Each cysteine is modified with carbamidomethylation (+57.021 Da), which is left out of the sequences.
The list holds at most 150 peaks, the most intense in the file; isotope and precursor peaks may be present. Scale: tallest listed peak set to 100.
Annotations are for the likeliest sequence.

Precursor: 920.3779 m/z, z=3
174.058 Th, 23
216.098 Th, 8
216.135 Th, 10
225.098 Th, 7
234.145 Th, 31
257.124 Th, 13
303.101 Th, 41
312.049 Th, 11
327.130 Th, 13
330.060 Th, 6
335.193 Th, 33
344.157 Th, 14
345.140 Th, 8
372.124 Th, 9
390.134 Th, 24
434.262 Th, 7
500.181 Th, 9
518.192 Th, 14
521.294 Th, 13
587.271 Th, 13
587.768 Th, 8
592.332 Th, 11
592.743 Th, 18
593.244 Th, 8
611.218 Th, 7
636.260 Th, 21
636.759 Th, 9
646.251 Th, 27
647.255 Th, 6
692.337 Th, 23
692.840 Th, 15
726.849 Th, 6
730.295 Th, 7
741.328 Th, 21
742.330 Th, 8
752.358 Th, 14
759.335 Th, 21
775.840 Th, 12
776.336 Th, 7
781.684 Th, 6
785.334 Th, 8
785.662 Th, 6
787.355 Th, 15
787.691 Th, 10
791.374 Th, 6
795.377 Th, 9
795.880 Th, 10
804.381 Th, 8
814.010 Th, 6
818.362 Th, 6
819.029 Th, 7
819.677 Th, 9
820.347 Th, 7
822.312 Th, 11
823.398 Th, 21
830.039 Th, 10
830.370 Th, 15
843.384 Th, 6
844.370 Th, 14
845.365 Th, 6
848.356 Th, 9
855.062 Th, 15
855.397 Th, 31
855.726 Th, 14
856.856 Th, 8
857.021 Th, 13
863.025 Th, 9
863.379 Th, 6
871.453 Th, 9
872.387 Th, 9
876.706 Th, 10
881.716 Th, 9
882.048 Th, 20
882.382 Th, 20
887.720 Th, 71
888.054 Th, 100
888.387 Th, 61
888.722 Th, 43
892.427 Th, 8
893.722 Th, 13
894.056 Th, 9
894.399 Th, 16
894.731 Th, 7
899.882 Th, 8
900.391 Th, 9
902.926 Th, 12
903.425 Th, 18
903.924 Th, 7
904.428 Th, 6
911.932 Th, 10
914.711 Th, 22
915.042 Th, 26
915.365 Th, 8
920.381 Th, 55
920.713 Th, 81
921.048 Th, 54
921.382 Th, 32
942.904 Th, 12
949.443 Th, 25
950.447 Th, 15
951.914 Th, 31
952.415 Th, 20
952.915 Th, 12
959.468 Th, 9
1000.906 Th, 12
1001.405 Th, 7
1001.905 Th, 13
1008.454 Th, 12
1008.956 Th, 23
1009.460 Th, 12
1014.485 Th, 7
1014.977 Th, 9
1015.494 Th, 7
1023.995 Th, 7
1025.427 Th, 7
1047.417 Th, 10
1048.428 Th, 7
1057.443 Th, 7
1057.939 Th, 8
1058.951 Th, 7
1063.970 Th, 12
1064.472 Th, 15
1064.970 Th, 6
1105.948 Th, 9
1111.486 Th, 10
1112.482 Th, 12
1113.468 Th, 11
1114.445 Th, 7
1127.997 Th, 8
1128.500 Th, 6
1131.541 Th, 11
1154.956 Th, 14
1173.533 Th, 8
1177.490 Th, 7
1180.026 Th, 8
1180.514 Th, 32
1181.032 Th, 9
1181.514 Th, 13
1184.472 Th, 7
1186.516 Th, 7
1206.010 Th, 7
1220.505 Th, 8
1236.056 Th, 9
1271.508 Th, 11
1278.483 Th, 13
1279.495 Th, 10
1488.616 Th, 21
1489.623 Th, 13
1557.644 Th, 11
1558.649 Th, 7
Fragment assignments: 888.054 precursor-98^3 iso1, 920.713 precursor^3 iso1, 887.720 precursor-98^3, 888.387 precursor-98^3 iso2, 920.381 precursor^3, 921.048 precursor^3 iso2, 888.722 precursor-98^3 iso3, 303.101 b2, 335.193 y3, 921.382 precursor^3 iso3, 1180.514 b10-98, 951.914 y18-98^2, 234.145 y2, 646.251 b5, 915.042 precursor-17^3 iso1, 949.443 y10-98, 390.134 b3, 174.058 b1, 692.337 y14-98^2, 1008.956 y19-98^2 iso1, 914.711 precursor-17^3, 636.260 y12^2, 759.335 b6, 823.398 y8, 1488.616 b12, 741.328 y14^2, 952.415 y18-98^2 iso1, 592.743 y11^2, 692.840 y14-98^2 iso1, 950.447 y10-98 iso1, 518.192 b4, 344.157 SQQ internal, 844.370 y16-98^2, 752.358 y7, 587.271 y12-98^2, 1489.623 b12 iso1, 521.294 y5, 1181.514 b10-98 iso1, 257.124 QQ internal, 327.130 ESQ-18 internal, 1278.483 b10, 1001.905 y18^2 iso2, 952.915 y18-98^2 iso2, 1112.482 b9 iso1, 1000.906 y18^2, 775.840 y15-98^2, 1009.460 y19-98^2 iso2, 1008.454 y19-98^2, 1271.508 y12, 1113.468 b9 iso2, 592.332 y6, 1557.644 b13-18, 216.135 y2-18, 1047.417 y10, 1111.486 b9, 1279.495 b10 iso1, 819.677 y22^3, 372.124 b3-18, 500.181 b4-18, 636.759 y12^2 iso1, 892.427 y9-98, 216.098 SQ internal, 1057.939 y19^2 iso1, 587.768 y12-98^2 iso1, 915.365 precursor-17^3 iso2, 345.140 ESQ internal, 1173.533 y12-98, 1180.026 y22-98^2, 593.244 y11^2 iso1, 1220.505 y22-17^2, 856.856 b14^2, 1558.649 b13-18 iso1, 434.262 y4, 1048.428 y10 iso1, 1184.472 y11, 1001.405 y18^2 iso1, 225.098 SH internal, 1114.445 b20-98^2, 1057.443 y19^2, 776.336 y15-98^2 iso1, 647.255 b5 iso1
Call: (ac)-MESQQLSQHS(ph)PISHGS(ph)ACASVTSK
Certainty: 0.95
Molecular formula: C105H173N33O46P2S2
Theoretical neutral mass: 2758.1129 Da
Precursor mass error: -0.4 ppm
Explained intensity: 70%
Bond coverage: 18 of 23
Neutral mass: 2758.112 Da

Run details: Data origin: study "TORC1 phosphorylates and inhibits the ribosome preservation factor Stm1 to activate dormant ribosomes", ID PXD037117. The study covers Saccharomyces cerevisiae and Homo sapiens. Experimental condition: extract: phosphopeptides (Fe(III)-IMAC enrichment). Instrument | Orbitrap Fusion Lumos.